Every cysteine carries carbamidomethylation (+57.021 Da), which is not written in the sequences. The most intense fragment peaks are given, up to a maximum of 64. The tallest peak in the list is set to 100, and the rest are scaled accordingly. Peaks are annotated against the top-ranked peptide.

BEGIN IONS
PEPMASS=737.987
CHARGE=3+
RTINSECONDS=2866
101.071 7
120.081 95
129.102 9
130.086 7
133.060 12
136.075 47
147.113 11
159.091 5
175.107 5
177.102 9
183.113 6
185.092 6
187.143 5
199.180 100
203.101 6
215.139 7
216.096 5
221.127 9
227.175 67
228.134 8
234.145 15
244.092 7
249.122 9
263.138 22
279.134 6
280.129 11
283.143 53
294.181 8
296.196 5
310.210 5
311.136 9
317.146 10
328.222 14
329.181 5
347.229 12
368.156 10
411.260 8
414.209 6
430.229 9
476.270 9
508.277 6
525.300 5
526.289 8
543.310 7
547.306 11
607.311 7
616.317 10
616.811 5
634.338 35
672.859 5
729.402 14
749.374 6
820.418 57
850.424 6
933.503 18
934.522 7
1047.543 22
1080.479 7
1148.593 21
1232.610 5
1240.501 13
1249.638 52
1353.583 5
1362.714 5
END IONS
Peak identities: y1 at 147.11, y2 at 294.18, y3++ at 221.13, y6 at 749.37, y7 at 850.42, y9 at 1080.48, y10 at 1240.50, y11 at 1353.58, b2 at 311.14, b3 at 368.16, y1-H2O at 129.10, y1-NH3 at 130.09, a2 at 283.14, Q immonium at 101.07, F immonium at 120.08, Y immonium at 136.08
Shortlist:
1. FYGFQDTICDDTGNHFFK: 0.99
Formula: C101H134N24O31S; Share of listed intensity explained: 30%; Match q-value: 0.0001
Further peaks fit a co-eluting peptide: ILTTNLWSAELSK, charge 2, m/z 738.41; its peaks: b2 at 227.18, y2 at 234.15, b3 at 328.22, y3 at 347.23, y4 at 476.27, b5 at 543.31, y5 at 547.31, y6 at 634.34, y7 at 820.42, y8 at 933.50, y9 at 1047.54, y10 at 1148.59, y11 at 1249.64, y12 at 1362.71

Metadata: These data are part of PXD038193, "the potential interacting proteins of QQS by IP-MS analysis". Species of origin: Arabidopsis thaliana. Sample conditions: material: anthers; time: flower stage 12-15; genotype: QQS overexpression (35S:QQS-Flag); extract: anti-FLAG immunoprecipitation. The digest was prepared with trypsin. Fragment spectra were generated by HCD and measured on LTQ.